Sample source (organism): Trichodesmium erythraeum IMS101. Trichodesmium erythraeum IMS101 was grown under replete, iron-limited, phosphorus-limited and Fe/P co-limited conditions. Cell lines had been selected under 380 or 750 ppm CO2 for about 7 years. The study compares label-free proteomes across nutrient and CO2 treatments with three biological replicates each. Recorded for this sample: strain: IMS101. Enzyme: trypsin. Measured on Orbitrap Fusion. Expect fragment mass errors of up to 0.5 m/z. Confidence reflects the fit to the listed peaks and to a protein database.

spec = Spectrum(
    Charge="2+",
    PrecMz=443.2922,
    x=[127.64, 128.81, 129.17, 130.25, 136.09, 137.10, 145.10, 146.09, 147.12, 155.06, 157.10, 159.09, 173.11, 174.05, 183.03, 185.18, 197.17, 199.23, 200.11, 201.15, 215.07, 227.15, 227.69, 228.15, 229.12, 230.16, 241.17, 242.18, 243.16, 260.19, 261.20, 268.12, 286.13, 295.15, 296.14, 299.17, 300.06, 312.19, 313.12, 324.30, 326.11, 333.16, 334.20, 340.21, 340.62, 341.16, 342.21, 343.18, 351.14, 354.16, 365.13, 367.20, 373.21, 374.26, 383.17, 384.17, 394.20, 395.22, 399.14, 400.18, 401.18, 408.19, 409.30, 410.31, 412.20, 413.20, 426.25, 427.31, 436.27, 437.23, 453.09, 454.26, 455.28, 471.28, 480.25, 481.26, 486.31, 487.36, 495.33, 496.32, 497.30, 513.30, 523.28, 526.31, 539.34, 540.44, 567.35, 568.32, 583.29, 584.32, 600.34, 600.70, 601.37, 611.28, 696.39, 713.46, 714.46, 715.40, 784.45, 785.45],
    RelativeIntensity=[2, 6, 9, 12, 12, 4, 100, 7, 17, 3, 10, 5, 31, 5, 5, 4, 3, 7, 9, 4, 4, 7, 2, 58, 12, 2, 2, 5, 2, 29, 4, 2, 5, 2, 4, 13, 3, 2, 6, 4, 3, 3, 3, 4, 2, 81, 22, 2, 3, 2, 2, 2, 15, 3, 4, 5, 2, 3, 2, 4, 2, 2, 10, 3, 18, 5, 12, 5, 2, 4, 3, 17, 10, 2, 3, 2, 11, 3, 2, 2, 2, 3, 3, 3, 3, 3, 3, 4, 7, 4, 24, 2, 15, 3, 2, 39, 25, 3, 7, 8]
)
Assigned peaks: y1 (147.12); y2 (260.19); y3 (373.21); y4 (486.31); y5 (600.34); y6 (713.46); b2 (173.11); b3 (286.13); b4 (400.18); b5 (513.30); y1-H2O (129.17); y2-H2O (242.18); b2-H2O (155.06); b3-H2O (268.12); b4-NH3 (383.17); a2 (145.10); y3 M+1 (374.26); y4 M+1 (487.36)
Hits:
- TALNLILK (prob. 0.99)
Formula: C41H76N10O11 | Monoisotopic mass: 884.5695 Da | Precursor mass error: +0.4 ppm | Backbone bonds with an ion: 6 of 7 | From protein: Aminopeptidase N (Tery_0295, Q119P9) | Residues: 728-735 | Organism: Trichodesmium erythraeum